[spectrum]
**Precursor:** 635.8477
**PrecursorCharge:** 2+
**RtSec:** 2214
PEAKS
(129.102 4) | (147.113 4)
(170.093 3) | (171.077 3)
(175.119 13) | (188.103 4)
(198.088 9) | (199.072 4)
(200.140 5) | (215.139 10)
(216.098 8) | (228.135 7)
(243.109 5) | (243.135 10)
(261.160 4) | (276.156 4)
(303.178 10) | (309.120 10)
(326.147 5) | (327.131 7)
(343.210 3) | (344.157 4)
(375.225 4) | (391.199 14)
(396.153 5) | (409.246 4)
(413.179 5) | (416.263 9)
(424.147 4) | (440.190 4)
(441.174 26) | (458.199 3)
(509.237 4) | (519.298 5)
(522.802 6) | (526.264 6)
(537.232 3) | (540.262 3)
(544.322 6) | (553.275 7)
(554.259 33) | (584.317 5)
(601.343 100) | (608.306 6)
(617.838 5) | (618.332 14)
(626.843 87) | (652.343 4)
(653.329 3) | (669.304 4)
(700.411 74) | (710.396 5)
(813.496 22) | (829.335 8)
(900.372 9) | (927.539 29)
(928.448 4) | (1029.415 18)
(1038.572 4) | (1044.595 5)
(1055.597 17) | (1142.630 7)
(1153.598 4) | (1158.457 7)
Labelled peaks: [(175.119, "y1"), (303.178, "y2"), (416.263, "y3"), (544.322, "y4"), (601.343, "y5"), (700.411, "y6"), (813.496, "y7"), (927.539, "y8"), (1055.597, "y9"), (1142.630, "y10"), (216.098, "b2"), (344.157, "b3"), (458.199, "b4"), (584.317, "y5-NH3"), (1038.572, "y9-NH3"), (198.088, "b2-H2O"), (199.072, "b2-NH3"), (326.147, "b3-H2O"), (327.131, "b3-NH3"), (440.190, "b4-H2O"), (441.174, "b4-NH3"), (553.275, "b5-H2O"), (554.259, "b5-NH3"), (652.343, "b6-H2O"), (653.329, "b6-NH3"), (188.103, "a2"), (626.843, "precursor-H2O(2+)"), (200.140, "internal NL-CO"), (228.135, "internal NL"), (243.109, "internal QN")]
Best candidate: QSQNLVGQIQR
Certainty: confident
Next best: none found
Chemical formula: C52H91N19O18
Theoretical neutral mass: 1269.6789 Da
Mass error: +1.5 ppm
Intensity explained: 71%
Another precursor seems to contribute: IEEAC[+57.0215]EMYAR (2+, m/z 636.27): b2 243.135, y4 540.262, y5 669.304, y6 829.335, y7 900.372, y8 1029.415, y9 1158.457

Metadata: Biological source: Cricetulus griseus. Sample conditions: strain: CHO-K1GS (non-antibody producing); material: cell pellet; medium: CD FortiCHO with 4 mM L-glutamine; treatment: cycloheximide before harvest; dose: 100 µg/ml for 5 min; time: 96 h (exponential phase). Digestion of the proteins employed trypsin. Instrument used: Orbitrap Eclipse. Fragmentation used: HCD.